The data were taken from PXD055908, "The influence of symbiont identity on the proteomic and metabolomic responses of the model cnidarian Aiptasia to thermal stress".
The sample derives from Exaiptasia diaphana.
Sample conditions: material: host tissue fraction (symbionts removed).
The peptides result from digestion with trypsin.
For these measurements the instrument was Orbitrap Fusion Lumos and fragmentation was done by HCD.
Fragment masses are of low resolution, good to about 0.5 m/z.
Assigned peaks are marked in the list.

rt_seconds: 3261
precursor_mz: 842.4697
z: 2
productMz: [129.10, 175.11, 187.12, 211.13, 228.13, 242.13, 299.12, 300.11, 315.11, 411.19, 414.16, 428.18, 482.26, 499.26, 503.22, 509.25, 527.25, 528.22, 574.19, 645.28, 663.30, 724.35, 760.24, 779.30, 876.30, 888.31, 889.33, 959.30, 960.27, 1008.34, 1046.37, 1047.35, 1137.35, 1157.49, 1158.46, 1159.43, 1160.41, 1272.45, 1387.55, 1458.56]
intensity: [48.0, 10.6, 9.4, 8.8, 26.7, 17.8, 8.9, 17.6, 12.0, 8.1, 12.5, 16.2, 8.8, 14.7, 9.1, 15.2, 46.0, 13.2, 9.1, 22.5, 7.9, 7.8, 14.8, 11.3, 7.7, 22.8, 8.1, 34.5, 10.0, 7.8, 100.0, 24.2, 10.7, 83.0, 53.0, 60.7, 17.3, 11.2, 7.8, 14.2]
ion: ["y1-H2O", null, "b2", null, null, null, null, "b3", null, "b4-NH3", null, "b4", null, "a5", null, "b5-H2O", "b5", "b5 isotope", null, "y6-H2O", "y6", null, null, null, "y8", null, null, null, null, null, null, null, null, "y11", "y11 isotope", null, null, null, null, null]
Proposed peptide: GELKVPAINVNDSVTK 90%
Error: +2.7 ppm
Matched intensity: 43%
Cleavages seen: 6 of 15
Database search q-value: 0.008
Species: Exaiptasia diaphana
Stretches of unproven order: G1-E2, P6-I8, N9-V10, N11-K16